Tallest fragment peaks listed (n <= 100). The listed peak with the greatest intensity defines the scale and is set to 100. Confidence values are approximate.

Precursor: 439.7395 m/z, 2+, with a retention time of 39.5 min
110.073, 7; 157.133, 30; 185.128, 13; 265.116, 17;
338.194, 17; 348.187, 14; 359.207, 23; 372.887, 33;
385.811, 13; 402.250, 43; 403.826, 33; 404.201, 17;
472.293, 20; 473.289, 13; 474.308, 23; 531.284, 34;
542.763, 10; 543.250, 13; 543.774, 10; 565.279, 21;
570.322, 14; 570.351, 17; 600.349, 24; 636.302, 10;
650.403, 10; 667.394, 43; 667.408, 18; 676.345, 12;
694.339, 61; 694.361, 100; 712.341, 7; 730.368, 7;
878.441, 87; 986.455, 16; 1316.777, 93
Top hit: ALYEAGVR
Posterior probability: 90%
Backbone bonds with an ion: 3 of 7; Protein: Serine/threonine-protein phosphatase CPPED1 (D915_005755, A0A2H1CAG9); Position in protein: 226-233; Order taken from the database: A1-L2, A5-R8
Identified fragments: 694.361 = y6, 402.250 = y4, 531.284 = y5, 157.133 = a2, 348.187 = b3, 185.128 = b2, 676.345 = y6-18

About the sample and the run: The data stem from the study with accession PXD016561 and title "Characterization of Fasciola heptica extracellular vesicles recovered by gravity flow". Organism: Fasciola hepatica. Extracellular vesicles from 5 h adult worm excretory-secretory culture, concentrated by gravity flow dialysis (1000 kDa) and 0.2 µm filtered; in-solution trypsin digestion, C18 stage tip, nanoLC-ESI-MS/MS on Orbitrap Fusion, Mascot/Scaffold search. Peptides were produced with trypsin as the protease.